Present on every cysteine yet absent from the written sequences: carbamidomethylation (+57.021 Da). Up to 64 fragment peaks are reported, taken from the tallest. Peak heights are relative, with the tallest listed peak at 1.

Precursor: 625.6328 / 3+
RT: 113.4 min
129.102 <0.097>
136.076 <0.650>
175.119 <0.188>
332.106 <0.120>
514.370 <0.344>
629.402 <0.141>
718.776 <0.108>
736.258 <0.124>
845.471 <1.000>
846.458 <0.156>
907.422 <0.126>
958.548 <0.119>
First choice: DM[+15.9949]QDTFYISEDILLR, fairly confident
Monoisotopic mass: 1873.8768 Da
Error: -0.1 ppm
Organism: Streptococcus mutans
Residues the ladder does not order: D1-Y7, S9-E10
Fragment matches:
mz,ion
136.076,immonium Y
175.119,y1+
332.106,internal SED
514.370,y4+
629.402,y5+
736.258,b6-H2O+
845.471,y7+
958.548,y8+

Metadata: Source species: Streptococcus mutans serotype C. Experimental condition: material: cytoplasmic membrane; medium: Terleckyj defined medium; genotype: sfp deletion. Protease for the digest: trypsin. The peptides were measured on Q Exactive HF.